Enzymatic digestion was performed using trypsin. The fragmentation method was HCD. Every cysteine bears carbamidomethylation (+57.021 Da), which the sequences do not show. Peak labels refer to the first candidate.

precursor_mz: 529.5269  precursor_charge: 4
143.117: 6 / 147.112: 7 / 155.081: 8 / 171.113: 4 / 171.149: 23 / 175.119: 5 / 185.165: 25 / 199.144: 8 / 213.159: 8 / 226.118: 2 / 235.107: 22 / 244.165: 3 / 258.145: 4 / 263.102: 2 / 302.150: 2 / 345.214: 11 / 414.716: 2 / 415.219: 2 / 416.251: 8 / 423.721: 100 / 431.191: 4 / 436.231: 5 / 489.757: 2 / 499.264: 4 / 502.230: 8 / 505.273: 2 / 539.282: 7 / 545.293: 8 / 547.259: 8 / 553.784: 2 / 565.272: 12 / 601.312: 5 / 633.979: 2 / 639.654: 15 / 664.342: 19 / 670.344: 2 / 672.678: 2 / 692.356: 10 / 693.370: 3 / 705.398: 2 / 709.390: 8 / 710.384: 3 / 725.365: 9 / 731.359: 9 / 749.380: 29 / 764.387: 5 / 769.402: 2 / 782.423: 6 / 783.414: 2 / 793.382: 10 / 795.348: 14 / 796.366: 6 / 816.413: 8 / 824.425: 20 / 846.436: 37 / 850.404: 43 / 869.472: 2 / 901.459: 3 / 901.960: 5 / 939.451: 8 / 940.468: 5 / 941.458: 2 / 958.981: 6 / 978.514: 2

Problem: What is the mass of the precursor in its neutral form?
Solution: Applying (m/z − 1.00728) × 4 yields 2114.078 Da.

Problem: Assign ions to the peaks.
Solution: y(1) (175.119) | y(3) (436.231) | y(4) (565.272) | y(5) (664.342) | y(6) (793.382) | y(7) (850.404) | y(8) (978.514) | y(8)++ (489.757) | y(9)++ (547.259) | y(14)++ (816.413) | y(16)++ (901.459) | y(16)+++ (601.312) | y(17)++ (958.981) | y(17)+++ (639.654) | y(18)+++ (672.678) | b(2) (199.144) | a(2) (171.149) | y(16)++ isotope (901.960)

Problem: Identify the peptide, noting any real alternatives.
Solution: VVDGLGRPLDDKGEVENFR (0.99)
Probable co-eluting peptide: LVPGFEAPTK, charge 2, m/z 529.80; its peaks: y(1) (147.112) | b(2) (213.159) | y(3) (345.214) | y(4) (416.251) | y(5) (545.293) | y(7) (749.380) | y(8) (846.436)